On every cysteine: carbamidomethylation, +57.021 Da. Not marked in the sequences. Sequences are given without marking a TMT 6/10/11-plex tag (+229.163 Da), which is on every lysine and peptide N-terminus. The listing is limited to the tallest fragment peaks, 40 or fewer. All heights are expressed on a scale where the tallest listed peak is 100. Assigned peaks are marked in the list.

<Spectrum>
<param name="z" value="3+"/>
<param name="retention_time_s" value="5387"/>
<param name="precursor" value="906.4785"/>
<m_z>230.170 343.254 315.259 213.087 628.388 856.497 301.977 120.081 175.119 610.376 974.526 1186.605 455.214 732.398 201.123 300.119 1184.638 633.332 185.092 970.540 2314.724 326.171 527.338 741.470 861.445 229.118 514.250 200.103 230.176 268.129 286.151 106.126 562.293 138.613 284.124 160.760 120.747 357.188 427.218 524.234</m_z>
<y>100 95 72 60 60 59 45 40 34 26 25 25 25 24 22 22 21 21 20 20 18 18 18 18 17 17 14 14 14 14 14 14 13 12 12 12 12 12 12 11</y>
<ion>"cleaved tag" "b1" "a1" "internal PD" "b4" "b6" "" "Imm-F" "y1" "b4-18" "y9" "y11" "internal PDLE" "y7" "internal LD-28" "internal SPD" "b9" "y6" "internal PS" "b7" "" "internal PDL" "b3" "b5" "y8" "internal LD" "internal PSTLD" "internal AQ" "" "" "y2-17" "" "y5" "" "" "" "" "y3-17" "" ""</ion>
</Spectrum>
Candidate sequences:
* IPSTLDNVDLFSPDLEVATSAQR | 0.99
Theoretical neutral mass: 2716.4122 Da | Error: +0.5 ppm | Intensity explained: 84% | Backbone bonds with an ion: 14 of 22 | From protein: UV excision repair protein RAD23 (Rad23, Q9XZE0) | Taxon: Drosophila melanogaster | Residues the ladder does not order: P2-S3, V8-D9, L10-S12, P13-D14, T19-Q22

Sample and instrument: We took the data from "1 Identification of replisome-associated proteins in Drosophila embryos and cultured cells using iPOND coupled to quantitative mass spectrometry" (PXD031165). Sample source (organism): Drosophila melanogaster. Sample conditions: material: whole embryos; time: 3-5 h after egg laying (post-MZT); extract: iPOND streptavidin pull-down of EdU-labelled nascent chromatin; multiplexed conditions: EdU pulse and thymidine chase replicates. Digested with trypsin. Spectra were acquired by HCD fragmentation.